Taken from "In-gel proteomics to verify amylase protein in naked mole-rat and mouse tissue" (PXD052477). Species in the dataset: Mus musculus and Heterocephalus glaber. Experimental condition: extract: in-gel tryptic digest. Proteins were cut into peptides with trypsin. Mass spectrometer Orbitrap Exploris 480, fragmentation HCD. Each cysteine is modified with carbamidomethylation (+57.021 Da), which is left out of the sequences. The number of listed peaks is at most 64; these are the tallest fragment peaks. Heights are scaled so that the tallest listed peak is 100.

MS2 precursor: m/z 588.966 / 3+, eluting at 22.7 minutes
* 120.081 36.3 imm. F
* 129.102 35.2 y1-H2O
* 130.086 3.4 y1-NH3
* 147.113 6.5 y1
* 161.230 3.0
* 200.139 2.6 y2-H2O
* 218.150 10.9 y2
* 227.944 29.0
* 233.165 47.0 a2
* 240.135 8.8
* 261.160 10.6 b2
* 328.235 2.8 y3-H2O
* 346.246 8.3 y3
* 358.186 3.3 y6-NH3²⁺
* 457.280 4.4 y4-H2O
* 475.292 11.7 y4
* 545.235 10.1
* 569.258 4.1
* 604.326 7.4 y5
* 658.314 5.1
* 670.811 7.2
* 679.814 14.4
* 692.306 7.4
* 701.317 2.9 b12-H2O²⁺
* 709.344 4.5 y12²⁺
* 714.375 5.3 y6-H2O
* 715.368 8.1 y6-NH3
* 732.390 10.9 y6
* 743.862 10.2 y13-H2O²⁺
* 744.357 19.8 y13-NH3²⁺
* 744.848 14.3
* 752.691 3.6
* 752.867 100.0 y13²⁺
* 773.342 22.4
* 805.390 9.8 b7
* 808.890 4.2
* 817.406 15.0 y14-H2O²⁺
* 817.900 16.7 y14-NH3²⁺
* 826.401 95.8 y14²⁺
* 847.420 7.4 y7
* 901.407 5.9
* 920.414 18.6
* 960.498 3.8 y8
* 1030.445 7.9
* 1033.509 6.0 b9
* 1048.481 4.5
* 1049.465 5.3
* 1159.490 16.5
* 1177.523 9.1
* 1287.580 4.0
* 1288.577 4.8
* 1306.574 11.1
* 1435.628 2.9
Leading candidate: IFSGREDLDQEEKAK (very strong, 99%)
Calculated monoisotopic mass: 1763.8690 Da
Bond coverage: 11 of 14
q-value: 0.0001
Source protein: Uncharacterized protein KIAA0513 homolog isoform X1 (Kiaa0513, A0AAX6SRH2)
Residues: 106-120
Stretches of unproven order: G4-D7